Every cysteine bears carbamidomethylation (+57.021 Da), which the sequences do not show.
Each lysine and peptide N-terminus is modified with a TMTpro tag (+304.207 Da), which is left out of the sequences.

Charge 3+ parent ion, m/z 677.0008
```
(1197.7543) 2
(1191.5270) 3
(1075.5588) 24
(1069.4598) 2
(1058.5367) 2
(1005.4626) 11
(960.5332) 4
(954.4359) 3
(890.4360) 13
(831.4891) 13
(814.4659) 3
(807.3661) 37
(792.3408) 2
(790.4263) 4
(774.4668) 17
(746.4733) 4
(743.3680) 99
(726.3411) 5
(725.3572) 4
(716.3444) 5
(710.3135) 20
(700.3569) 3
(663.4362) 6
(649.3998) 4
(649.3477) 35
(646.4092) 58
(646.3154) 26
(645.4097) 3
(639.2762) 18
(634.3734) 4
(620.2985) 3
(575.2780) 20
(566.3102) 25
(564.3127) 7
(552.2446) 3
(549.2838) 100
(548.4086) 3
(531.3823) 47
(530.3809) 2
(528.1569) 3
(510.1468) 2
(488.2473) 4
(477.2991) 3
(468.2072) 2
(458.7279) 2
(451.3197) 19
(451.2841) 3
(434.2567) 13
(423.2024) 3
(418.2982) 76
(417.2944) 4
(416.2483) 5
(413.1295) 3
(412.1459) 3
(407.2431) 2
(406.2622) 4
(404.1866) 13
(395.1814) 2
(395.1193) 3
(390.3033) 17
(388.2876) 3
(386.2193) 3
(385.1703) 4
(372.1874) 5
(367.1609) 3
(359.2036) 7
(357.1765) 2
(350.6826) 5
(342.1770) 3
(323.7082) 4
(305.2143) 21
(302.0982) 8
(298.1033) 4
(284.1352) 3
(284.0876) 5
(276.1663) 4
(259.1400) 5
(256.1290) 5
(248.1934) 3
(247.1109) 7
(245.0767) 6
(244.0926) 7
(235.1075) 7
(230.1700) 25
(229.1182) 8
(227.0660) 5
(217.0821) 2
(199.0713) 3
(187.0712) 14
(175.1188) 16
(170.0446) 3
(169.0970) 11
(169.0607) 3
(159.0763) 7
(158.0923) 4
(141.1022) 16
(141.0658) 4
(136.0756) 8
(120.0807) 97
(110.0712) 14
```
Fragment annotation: {"y1": 175.1188, "y2": 276.1663, "y3": 423.2024, "y4": 552.2446, "y5": 639.2762, "y6": 710.3135, "y7": 807.3661, "y7²⁺": 404.1866, "y8": 954.4359, "y9": 1069.4598, "b1": 418.2982, "b2": 531.3823, "b3": 646.4092, "b4": 774.4668, "b5": 831.4891, "b6": 960.5332, "b7": 1075.5588, "y1-NH3": 158.0923, "y2-NH3": 259.1400, "y3-CH4SO": 359.2036, "y4-CH4SO": 488.2473, "y5-CH4SO": 575.2780, "y6-CH4SO": 646.3154, "y7-CH4SO": 743.3680, "y7-CH4SO²⁺": 372.1874, "y7-H2O²⁺": 395.1814, "y8-CH4SO": 890.4360, "y9-CH4SO": 1005.4626, "y11-CH4SO": 1191.5270, "b5-NH3": 814.4659, "b7-NH3": 1058.5367, "a1": 390.3033, "a4": 746.4733, "int(AS-H2O)": 141.0658, "int(PA-CO)": 141.1022, "int(AS)": 159.0763, "int(GE-H2O)": 169.0607, "int(PA)": 169.0970, "int(GE)": 187.0712, "int(SE-H2O)": 199.0713, "int(SE)": 217.0821, "int(ED-H2O)": 227.0660, "int(LD)": 229.1182, "int(DQ)": 244.0926, "int(ED)": 245.0767, "int(PAS)": 256.1290, "int(GED-H2O)": 284.0876, "int(GED)": 302.0982, "int(LDQ)": 357.1765, "int(PASE)": 385.1703, "imm. F": 120.0807, "intact tag": 305.2143}
Top candidate: ILDQGEDFPASEM(ox)TR
Match confidence: 99%
PTMs: oxidation on M13 | Formula: C80[13C]7H138N20[15N]2O31S | Monoisotopic mass: 2027.9795 Da | Precursor mass error: +0.5 ppm | Matched intensity: 68% | Bonds covered: 14 of 14 | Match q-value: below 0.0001 | Protein match: Endoplasmic reticulum resident protein 29 (ERP29, P30040) | Protein positions: 209-223 | Species: Homo sapiens | Neutral mass: 2027.981 Da

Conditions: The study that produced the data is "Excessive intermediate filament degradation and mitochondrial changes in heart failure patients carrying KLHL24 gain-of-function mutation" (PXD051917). The sample is from Homo sapiens. The proteins had been digested by trypsin. Data were collected with HCD fragmentation on Orbitrap Exploris 480.